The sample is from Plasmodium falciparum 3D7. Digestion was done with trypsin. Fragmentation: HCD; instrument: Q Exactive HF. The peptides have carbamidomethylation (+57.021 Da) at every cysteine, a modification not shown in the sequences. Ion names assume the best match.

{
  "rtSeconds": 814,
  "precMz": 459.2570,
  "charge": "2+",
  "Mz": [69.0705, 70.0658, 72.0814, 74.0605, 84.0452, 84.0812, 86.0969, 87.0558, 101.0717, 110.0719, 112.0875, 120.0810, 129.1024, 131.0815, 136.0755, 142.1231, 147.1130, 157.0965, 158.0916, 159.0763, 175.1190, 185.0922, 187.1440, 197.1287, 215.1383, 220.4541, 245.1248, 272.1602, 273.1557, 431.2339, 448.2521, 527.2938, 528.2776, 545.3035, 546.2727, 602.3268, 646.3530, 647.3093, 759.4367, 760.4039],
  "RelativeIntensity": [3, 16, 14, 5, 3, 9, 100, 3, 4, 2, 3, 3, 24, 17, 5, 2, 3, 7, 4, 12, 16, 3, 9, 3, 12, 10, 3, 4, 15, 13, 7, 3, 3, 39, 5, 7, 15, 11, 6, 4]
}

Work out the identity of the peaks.
y(1) +R = 175.1190 | y(4) +SVS = 448.2521 | y(5) +P = 545.3035 | y(5)(2+) = 273.1557 | y(6) +T = 646.3530 | y(7) +I = 759.4367 | b(2) +SA = 159.0763 | b(3) +I = 272.1602 | y(1)-NH3 = 158.0916 | y(2)-NH3 = 245.1248 | y(5)-H2O = 527.2938 | y(5)-NH3 = 528.2776 | a(2) = 131.0815 | int. PS-CO = 157.0965 | int. PS = 185.0922 | int. IT-CO = 187.1440 | int. IT-H2O = 197.1287 | int. IT = 215.1383 | imm P = 70.0658 | imm V = 72.0814 | imm T = 74.0605 | imm L/I = 86.0969 | imm R-NH3 = 112.0875

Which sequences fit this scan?
SAITPSVSR
Probability: 99%

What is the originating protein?
Keratin, type II cytoskeletal 5 (KRT5, P13647, Homo sapiens), residues 21 to 29.

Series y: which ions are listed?
y1, y4, y5, y6 and y7.